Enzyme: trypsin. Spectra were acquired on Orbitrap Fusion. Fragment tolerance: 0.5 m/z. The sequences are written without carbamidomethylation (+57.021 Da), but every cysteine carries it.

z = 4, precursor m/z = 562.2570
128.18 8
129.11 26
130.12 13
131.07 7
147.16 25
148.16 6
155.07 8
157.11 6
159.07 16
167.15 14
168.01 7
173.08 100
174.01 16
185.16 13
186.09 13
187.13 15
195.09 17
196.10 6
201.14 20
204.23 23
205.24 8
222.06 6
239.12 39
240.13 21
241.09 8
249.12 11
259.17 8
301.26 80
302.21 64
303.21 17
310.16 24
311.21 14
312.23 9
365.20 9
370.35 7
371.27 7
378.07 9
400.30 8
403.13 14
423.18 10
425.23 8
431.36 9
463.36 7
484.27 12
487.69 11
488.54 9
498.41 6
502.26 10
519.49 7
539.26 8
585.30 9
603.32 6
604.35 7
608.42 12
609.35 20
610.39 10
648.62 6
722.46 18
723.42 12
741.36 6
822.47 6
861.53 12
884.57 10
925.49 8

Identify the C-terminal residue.
K (lysine).

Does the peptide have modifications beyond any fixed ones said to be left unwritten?
Yes. Reportable: oxidation on M9 and oxidation on M19.

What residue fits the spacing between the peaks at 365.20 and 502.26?
The residue mass of histidine (H) is 137.06, which matches the gap of 137.06.

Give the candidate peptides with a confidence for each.
TVTGEDVTM[+15.9949]EELGGAHTHM[+15.9949]AK
Confidence: 0.99
Next best: -

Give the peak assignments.
y1 at 147.16, y3 at 365.20, y4 at 502.26, y9 at 925.49, y9^2 at 463.36, b2 at 201.14, y1-H2O at 129.11, y4-H2O at 484.27, a2 at 173.08, b6-H2O or y5-H2O at 585.30, y13^2 or y6-H2O at 722.46

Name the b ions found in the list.
b2.

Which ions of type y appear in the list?
y1, y3, y4 and y9.

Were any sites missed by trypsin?
Zero.